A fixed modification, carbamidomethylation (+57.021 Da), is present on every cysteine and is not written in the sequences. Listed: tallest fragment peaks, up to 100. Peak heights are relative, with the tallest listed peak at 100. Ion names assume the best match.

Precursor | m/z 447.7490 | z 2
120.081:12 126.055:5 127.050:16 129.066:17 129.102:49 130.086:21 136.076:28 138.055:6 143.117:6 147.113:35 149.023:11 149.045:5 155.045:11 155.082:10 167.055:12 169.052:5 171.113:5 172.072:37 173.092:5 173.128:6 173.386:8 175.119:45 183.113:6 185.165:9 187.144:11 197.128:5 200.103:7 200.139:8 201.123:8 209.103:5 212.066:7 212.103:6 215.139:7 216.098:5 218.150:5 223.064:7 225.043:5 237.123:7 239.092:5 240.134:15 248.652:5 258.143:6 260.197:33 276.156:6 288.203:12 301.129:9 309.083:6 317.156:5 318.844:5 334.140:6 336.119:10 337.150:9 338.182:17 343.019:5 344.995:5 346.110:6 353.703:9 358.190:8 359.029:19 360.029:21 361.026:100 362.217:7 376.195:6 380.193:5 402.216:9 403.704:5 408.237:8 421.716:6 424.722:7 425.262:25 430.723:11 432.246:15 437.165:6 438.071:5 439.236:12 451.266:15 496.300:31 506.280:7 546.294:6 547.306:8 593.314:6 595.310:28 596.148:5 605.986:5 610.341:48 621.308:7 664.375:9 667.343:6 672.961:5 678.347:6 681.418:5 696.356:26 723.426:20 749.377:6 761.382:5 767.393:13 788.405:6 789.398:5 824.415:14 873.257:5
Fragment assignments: b(2)-NH3 at 155.045; b(2) at 172.072; y(1) at 175.119; y(4)^2+ at 248.652; y(2) at 288.203; y(6)-NH3^2+ at 353.703; y(6)^2+ at 362.217; y(3)-NH3 at 408.237; y(3) at 425.262; precursor-NH3^2+ at 439.236; y(4) at 496.300; y(5)-NH3 at 593.314; y(5) at 610.341; y(6) at 723.426
Suggested sequence: GNLNAHLR
How sure: 50%
Competing matches: GNINAHLR (confidence 50%)
Mass alone cannot separate the I and L versions.
Observed mass: 893.483 Da

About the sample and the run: The sample: organism: human gut microbiota; material: fecal microbes (stool). Digestion of the proteins employed trypsin. Run on Orbitrap Fusion, fragmented with HCD.